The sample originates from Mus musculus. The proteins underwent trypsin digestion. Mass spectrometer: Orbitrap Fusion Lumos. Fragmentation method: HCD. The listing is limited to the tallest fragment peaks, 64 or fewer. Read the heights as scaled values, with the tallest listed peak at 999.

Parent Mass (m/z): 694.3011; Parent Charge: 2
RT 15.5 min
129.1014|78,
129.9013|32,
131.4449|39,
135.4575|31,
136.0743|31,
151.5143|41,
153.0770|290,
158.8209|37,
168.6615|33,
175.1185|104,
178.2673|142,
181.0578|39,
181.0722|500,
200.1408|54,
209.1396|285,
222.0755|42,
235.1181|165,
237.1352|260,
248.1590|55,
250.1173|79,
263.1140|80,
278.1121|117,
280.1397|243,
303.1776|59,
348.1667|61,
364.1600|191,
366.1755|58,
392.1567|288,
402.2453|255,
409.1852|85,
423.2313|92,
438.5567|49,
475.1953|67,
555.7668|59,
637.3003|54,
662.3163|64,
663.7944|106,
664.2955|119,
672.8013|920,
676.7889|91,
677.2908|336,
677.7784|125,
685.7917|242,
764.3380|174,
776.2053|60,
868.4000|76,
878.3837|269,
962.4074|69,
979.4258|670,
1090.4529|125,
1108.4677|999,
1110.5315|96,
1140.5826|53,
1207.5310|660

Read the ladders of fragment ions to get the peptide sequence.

The precursor is at m/z 694.3011, its charge is 2+, and its neutral mass is 1386.588 Da.

y ions in order from the C-terminus, measured from water plus a proton (19.018):
y1 175.1185: +156.1007 = R
y2 303.1776: +128.0591 = Q
y3 402.2453: +99.0677 = V
y? 764.3380: +362.0927 = a gap (residues unknown)
y? 878.3837: +114.0457 = N
y? 979.4258: +101.0421 = T
y? 1108.4677: +129.0419 = E
y? 1207.5310: +99.0633 = V
Last y ion to MH+: 180.06 = H with the terminal +43.01

Starting from a proton (1.007), the b series reads from the N-terminus:
b1 181.0722: +180.0649 = H with the terminal +43.01
b2 280.1397: +99.0675 = V
b3 409.1852: +129.0455 = E

Putting the steps together: (carb)-HVETN[362.0927]VQR. This is not a full sequence.

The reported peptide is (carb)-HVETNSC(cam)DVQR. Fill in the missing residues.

SC(cam)D weighs 362.090, for the gap of 362.0927.
Its calculated mass is 1386.595 Da, and the precursor gives 1386.588.

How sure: 0.90
Fragment ions: 153.0770 [a1]; 175.1185 [y1]; 181.0722 [b1]; 280.1397 [b2]; 303.1776 [y2]; 402.2453 [y3]; 409.1852 [b3]; 685.7917 [parent-17^2+]; 764.3380 [y6]; 878.3837 [y7]; 962.4074 [y8-17]; 979.4258 [y8]; 1090.4529 [y9-18]; 1108.4677 [y9]; 1207.5310 [y10]